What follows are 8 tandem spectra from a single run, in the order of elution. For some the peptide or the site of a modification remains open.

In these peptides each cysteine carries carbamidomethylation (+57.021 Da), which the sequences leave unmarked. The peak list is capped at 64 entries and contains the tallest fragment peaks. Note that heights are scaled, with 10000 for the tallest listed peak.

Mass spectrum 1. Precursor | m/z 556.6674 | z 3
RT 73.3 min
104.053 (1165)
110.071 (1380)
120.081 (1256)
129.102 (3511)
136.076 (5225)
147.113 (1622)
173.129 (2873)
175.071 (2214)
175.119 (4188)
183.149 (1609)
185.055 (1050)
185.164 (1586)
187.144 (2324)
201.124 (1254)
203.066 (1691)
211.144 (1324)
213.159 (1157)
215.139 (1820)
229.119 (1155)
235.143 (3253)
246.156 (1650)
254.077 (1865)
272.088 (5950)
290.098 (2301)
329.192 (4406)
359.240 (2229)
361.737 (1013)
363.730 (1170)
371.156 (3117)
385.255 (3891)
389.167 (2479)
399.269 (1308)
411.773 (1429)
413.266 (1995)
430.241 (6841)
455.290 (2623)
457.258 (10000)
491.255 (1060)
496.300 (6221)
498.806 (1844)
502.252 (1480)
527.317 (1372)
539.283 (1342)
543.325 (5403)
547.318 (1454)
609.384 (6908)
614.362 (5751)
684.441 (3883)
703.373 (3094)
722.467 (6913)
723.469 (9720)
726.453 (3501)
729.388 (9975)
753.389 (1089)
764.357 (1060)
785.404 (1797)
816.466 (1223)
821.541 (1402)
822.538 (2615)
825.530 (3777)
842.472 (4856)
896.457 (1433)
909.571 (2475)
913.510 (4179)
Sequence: KKPTGTLVLDALTPGR as its M+1 isotope
Certainty: 0.99
Monoisotopic mass: 1665.9778 Da
Intensity explained: 28%
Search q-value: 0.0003
Residues the ladder does not order: P3-L7, P14-G15
Matched peaks: 729.39 y7 | 430.24 y4 | 614.36 y6 | 543.33 y5 | 842.47 y8 | 329.19 y3 | 175.12 y1 | 129.10 b2++ | 726.45 b7 | 413.27 b8++ | 527.32 b10++ | 363.73 b7++

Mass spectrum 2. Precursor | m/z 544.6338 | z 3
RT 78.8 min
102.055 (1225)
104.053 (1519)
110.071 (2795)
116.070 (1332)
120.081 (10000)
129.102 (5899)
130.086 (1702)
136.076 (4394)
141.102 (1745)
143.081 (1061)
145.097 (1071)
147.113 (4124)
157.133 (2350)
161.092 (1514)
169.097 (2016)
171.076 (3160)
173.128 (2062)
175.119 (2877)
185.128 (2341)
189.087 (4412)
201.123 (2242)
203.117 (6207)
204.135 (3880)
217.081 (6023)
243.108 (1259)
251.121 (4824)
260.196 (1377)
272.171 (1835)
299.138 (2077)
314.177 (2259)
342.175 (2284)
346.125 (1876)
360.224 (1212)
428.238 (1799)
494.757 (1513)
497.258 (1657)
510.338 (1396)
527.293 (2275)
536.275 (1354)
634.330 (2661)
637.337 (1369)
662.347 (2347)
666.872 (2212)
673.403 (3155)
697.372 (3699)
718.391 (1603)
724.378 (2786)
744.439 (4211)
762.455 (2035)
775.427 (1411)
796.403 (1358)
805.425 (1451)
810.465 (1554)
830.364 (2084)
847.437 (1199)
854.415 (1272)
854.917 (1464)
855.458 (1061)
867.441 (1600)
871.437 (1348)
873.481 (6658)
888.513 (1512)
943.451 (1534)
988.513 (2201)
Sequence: IADPALAIAHGENALR
Certainty: 0.35
Other candidates: IADPALALAHGENALR [0.35]
Matched peaks under the best match: 175.12 y1 | 110.07 imm. H | 157.13 a2 | 185.13 b2 | 666.87 y13++ | 867.44 y8 | 637.34 b13++ | 796.40 y7 | 102.06 imm. E

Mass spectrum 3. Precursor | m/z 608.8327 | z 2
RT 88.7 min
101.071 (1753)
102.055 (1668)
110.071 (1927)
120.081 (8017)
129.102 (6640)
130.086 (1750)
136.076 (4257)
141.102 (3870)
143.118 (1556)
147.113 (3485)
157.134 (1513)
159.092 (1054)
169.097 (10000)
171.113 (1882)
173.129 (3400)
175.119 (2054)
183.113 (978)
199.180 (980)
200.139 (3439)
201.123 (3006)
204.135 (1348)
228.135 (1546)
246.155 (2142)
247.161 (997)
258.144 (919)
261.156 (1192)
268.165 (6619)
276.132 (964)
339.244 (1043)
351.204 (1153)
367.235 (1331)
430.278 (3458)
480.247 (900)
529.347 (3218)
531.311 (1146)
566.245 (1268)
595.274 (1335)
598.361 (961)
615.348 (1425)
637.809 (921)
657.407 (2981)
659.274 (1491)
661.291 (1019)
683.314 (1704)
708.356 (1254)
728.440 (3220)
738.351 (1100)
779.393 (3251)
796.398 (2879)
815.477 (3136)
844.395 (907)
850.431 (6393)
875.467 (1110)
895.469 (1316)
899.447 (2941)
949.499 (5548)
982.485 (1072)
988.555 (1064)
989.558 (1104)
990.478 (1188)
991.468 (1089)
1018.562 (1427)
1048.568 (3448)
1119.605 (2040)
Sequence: PAVVAAIDEFGK
Certainty: 0.99
Monoisotopic mass: 1215.6499 Da
Intensity explained: 49%
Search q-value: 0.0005
Residues the ladder does not order: none
Matched peaks: 169.10 b2 | 120.08 imm. F | 129.10 y1-H2O | 268.17 b3 | 850.43 y8 | 949.50 y9 | 141.10 a2 | 147.11 y1 | 1048.57 y10 | 779.39 y7 | 1119.61 y11 | 171.11 int. AV | 130.09 y1-NH3 | 102.06 imm. E | 143.12 int. AV-CO | 204.14 y2 | 595.27 y5 | 367.24 b4 | 708.36 y6 | 351.20 y3 | 480.25 y4

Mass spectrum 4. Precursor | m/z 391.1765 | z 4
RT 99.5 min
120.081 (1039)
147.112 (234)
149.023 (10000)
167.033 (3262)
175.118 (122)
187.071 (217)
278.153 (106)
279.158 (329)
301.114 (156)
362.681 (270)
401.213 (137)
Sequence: unknown

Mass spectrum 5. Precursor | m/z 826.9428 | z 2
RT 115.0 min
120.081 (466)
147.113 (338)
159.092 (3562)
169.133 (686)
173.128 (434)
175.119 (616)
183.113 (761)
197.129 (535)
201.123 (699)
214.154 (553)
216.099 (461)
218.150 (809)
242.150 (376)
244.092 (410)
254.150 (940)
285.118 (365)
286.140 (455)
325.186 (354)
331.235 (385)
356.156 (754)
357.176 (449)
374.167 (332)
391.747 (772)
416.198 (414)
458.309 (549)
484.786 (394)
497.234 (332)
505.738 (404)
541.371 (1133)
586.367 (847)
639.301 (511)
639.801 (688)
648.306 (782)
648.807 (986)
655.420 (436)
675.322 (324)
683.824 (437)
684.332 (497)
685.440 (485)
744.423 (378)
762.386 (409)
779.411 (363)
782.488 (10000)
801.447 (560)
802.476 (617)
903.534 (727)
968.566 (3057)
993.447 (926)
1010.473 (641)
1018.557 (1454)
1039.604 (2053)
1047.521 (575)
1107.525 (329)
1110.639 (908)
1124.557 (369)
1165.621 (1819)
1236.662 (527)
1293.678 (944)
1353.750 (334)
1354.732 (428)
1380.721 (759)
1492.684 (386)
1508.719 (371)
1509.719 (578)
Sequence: LSASGAFDTFNPLLAK as its M+1 isotope
Certainty: 0.95
Monoisotopic mass: 1650.8617 Da
Intensity explained: 26%
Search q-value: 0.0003
Residues the ladder does not order: L1-S2, P12-L13
Matched peaks: 1165.62 y10 | 1018.56 y9 | 541.37 y5 | 1293.68 y12 | 254.15 b3-H2O | 218.15 y2 | 183.11 b2-H2O | 1380.72 y13 | 903.53 y8 | 201.12 b2 | 802.48 y7 | 1236.66 y11 | 120.08 imm. F | 216.10 int. ASG | 655.42 y6 | 173.13 a2 | 331.24 y3 | 325.19 int. NPL | 147.11 y1

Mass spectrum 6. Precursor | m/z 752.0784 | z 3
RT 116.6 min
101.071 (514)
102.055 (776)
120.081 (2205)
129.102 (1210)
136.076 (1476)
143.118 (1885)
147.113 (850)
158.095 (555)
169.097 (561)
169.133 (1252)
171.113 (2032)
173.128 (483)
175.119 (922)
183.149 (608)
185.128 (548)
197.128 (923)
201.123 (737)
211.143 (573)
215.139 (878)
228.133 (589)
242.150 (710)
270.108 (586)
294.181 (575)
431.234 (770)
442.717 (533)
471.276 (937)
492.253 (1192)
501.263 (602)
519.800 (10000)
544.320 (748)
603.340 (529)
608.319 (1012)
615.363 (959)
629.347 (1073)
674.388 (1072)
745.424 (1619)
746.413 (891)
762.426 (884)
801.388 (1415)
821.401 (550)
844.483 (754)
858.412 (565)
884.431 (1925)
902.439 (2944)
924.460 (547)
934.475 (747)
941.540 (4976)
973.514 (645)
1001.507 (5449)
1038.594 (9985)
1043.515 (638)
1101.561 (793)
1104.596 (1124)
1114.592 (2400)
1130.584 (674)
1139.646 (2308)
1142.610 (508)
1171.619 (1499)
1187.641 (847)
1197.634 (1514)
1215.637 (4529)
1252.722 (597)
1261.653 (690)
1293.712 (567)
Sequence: RMLLDGDTVLTPPVAAVESLR as its M+1 isotope
Certainty: 0.99
Monoisotopic mass: 2252.2199 Da
Intensity explained: 75%
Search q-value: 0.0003
Residues the ladder does not order: R1-L3, L4-D5, G6-D7, V17-L20
Matched peaks: 519.80 y10++ | 1038.59 y10 | 1001.51 b9 | 941.54 y9 | 1215.64 b11 | 902.44 b8 | 1114.59 b10 | 1139.65 y11 | 171.11 int. VA | 884.43 b8-H2O | 143.12 int. VA-CO | 745.42 y7 | 1197.63 b11-H2O | 801.39 b7 | 169.13 int. PV-CO | 492.25 b9-H2O++ | 629.35 b5 | 674.39 y6 | 608.32 b11++ | 471.28 y9++ | 197.13 int. PV | 175.12 y1 | 215.14 int. LT | 1187.64 a11 | 102.06 imm. E | 844.48 y8 | 201.12 b3++ | 242.15 int. VAA | 973.51 a9 | 501.26 b9++ | 1252.72 y12 | 294.18 int. PPV | 158.10 y1-NH3 | 442.72 b8-H2O++ | 603.34 y5

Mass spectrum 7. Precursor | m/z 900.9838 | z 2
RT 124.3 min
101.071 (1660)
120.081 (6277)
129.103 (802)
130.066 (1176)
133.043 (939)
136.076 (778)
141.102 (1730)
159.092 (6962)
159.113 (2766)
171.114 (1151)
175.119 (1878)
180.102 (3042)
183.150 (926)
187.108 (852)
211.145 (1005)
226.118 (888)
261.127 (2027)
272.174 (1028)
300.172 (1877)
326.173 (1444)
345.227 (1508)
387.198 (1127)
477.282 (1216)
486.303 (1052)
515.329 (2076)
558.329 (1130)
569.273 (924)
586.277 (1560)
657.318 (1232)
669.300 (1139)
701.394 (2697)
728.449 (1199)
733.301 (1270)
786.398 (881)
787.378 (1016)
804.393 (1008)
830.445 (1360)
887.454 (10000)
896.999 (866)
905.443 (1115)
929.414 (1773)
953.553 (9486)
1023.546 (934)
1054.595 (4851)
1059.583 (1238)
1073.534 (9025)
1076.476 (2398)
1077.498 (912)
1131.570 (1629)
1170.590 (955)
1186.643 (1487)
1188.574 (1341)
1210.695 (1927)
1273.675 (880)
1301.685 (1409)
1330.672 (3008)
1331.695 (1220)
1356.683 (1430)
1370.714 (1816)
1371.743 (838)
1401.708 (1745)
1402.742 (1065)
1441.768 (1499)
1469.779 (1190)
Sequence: IGAPFEVMLQ[Deamidated]LDPTIR
Certainty: 0.20
Other candidates: IGTDLGLTNDWAANVIK [0.15]
Matched peaks under the best match: 120.08 imm. F | 175.12 y1 | 1186.64 y10 | 171.11 b2 | 486.30 y4

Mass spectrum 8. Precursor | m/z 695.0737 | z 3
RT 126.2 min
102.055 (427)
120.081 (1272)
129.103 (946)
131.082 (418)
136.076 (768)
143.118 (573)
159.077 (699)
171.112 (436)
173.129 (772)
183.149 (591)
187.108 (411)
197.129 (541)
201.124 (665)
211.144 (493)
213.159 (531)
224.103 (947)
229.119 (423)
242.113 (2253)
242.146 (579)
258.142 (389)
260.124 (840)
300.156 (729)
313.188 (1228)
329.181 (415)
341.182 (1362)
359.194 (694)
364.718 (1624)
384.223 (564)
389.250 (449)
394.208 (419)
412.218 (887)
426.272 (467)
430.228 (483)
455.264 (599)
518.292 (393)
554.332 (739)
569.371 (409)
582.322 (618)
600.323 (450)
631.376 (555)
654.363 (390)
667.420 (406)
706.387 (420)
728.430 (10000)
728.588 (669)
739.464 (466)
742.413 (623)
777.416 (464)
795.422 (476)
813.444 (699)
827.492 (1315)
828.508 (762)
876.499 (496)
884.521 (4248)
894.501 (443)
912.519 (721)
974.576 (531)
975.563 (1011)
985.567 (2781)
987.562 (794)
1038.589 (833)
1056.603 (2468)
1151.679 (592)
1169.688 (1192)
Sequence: ASTVAGIAAAVLATGVPLEITR as its M+2 isotope
Certainty: 0.99
Monoisotopic mass: 2080.1892 Da
Intensity explained: 73%
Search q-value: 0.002
Residues the ladder does not order: A1-S2, G6-A9, I20-R22
Matched peaks: 728.43 y6 | 884.52 y8 | 985.57 y9 | 1056.60 y10 | 242.11 b3-H2O | 364.72 y6++ | 341.18 b4-H2O | 827.49 y7 | 313.19 int. AGIA | 1169.69 y11 | 412.22 b5-H2O | 260.12 b3 | 1038.59 y10-H2O | 173.13 int. TV-CO | 912.52 b11 | 813.44 b10 | 159.08 b2 | 359.19 b4 | 201.12 int. TV | 742.41 b9 | 582.32 b7-H2O | 1151.68 y11-H2O | 183.15 int. PL-CO | 143.12 int. VA-CO | 631.38 y5 | 197.13 int. VP | 213.16 int. VL | 211.14 int. PL | 430.23 b5 | 389.25 y3 | 894.50 b11-H2O | 171.11 int. VA | 102.06 imm. E | 131.08 a2 | 329.18 int. TVAG | 518.29 y4 | 258.14 int. TGV

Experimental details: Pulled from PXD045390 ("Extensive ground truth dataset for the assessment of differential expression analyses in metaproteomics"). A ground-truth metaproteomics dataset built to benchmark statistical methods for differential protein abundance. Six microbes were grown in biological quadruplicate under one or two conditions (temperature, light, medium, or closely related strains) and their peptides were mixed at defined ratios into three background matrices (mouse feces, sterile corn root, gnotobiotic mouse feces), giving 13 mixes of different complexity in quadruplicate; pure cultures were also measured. The digesting enzyme was trypsin. Acquired on Orbitrap Exploris 480 with HCD.